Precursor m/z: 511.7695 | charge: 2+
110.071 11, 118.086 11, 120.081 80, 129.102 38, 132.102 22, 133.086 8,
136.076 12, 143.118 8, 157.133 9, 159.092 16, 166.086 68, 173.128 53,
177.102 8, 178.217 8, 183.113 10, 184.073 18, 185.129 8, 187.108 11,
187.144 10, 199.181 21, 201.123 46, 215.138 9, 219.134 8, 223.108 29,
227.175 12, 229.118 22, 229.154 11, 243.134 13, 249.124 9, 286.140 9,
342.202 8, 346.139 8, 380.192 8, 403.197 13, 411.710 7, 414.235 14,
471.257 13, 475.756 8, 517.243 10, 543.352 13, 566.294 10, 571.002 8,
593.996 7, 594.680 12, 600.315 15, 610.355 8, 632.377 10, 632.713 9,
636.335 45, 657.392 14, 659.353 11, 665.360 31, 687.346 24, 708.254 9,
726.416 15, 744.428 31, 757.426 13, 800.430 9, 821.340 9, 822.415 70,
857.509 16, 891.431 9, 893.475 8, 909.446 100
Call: ISWKDGLGF 99%
PTMs: none
Molecular formula: C49H71N11O13
Monoisotopic mass: 1021.5233 Da
Share of listed intensity explained: 52%
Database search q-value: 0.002
Organism: Homo sapiens
Residues the ladder does not order: K4-G6
Peak assignments:
166.09	y1 +F
223.11	y2 +G
636.34	y6
822.42	y7 +W
411.71	y7(2+)
909.45	y8 +S
201.12	b2 +IS
687.35	b6
800.43	b7 +L
403.20	y7-NH3(2+)
891.43	y8-H2O
183.11	b2-H2O
173.13	a2
659.35	a6
286.14	internal DGL
414.24	internal KDGL
517.24	internal SWKD
120.08	F immonium
159.09	W immonium

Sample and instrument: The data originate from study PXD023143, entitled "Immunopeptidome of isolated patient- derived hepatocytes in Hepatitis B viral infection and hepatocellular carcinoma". Sample source (organism): Homo sapiens. Recorded for this sample: extract: HLA-I bound peptides (immunoprecipitation). The analysis was done without digesting the sample with a protease. Instrument and fragmentation method: Orbitrap Fusion Lumos, HCD.